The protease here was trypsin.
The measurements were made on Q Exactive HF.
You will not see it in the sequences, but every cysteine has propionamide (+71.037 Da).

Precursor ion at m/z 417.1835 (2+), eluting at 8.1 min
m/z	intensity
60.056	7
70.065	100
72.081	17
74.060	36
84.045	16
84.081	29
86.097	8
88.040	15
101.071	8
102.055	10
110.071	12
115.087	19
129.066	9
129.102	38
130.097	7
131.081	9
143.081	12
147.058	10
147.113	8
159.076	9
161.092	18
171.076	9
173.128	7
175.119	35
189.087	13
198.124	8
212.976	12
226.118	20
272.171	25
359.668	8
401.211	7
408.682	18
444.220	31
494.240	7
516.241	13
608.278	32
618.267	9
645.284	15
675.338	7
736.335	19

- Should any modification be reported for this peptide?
  No modifications to list.

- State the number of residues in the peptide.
  Residues: 7.

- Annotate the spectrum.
  70.065: immonium P
74.060: a1
84.045: immonium E-H2O
88.040: immonium D
102.055: immonium E
161.092: a2
171.076: b2-H2O
175.119: y1
189.087: b2
272.171: y2
401.211: y3
516.241: y4
645.284: y5

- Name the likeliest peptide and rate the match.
  TSEDEPR (prob. 0.99)

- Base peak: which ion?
  For m/z 70.065, the assignment is immonium P: the immonium ion of proline.

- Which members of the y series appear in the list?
  y1, y2, y3, y4 and y5.

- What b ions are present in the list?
  b2.